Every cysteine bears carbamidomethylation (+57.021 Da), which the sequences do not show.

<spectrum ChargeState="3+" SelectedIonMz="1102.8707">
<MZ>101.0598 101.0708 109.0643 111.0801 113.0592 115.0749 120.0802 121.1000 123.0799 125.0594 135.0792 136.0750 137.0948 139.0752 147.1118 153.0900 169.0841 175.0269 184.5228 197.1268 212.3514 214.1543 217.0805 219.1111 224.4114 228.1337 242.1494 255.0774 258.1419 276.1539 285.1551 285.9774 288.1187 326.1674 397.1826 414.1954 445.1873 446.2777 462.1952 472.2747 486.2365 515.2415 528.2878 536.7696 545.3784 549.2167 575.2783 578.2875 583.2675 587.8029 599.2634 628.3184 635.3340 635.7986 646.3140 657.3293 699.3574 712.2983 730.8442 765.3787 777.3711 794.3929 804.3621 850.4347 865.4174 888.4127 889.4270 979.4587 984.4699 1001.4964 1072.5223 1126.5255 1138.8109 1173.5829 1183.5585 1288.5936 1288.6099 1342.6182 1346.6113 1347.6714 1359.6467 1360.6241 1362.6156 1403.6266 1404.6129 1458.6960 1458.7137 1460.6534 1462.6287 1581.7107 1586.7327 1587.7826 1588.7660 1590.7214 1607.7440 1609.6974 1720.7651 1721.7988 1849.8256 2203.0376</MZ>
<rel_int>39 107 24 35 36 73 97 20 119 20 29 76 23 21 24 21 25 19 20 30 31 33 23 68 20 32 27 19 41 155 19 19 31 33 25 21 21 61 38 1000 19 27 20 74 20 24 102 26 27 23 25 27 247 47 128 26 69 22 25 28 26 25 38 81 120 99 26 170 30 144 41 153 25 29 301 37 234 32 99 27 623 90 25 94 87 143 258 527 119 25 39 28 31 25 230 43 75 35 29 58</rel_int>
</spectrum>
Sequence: AFAGDIANQLATDAVQIFGGYGFNTEYPVEK - 99%
Modifications: none
Share of listed intensity explained: 71%
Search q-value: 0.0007
Residues the ladder does not order: A1-F2, A3-D5, N8-Q9, Q16-I17, T25-E26, P28-V29
Assignments:
| m/z | ion |
|---|---|
| 147.1118 | y1 |
| 276.1539 | y2 |
| 472.2747 | y4 |
| 635.3340 | y5 |
| 865.4174 | y7 |
| 979.4587 | y8 |
| 1126.5255 | y9 |
| 1183.5585 | y10 |
| 1346.6113 | y11 |
| 1403.6266 | y12 |
| 1460.6534 | y13 |
| 730.8442 | y13++ |
| 1607.7440 | y14 |
| 804.3621 | y14++ |
| 219.1111 | b2 |
| 462.1952 | b5 |
| 575.2783 | b6 |
| 646.3140 | b7 |
| 888.4127 | b9 |
| 1001.4964 | b10 |
| 1072.5223 | b11 |
| 1173.5829 | b12 |
| 1288.6099 | b13 |
| 1359.6467 | b14 |
| 1458.7137 | b15 |
| 258.1419 | y2-H2O |
| 583.2675 | y10-H2O++ |
| 1590.7214 | y14-NH3 |
| 984.4699 | b10-NH3 |
| 1342.6182 | b14-NH3 |
| 197.1268 | int. PV |
| 214.1543 | int. QL-CO |
| 217.0805 | int. TD |
| 228.1337 | int. VQ |
| 242.1494 | int. QL |
| 288.1187 | int. ATD |
| 326.1674 | int. PVE |
| 414.1954 | int. DIAN |
| 101.0708 | immonium Q |
| 120.0802 | immonium F |
| 136.0750 | immonium Y |

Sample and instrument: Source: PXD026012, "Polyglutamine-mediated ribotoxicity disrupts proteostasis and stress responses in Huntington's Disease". Species in the dataset: Homo sapiens and Mus musculus. The sample: method: HCD, Orbitrap MS/MS peak list (MaxQuant). The peptides result from digestion with trypsin. Fragment peaks have been charge-reduced to 1+ wherever their charge could be determined.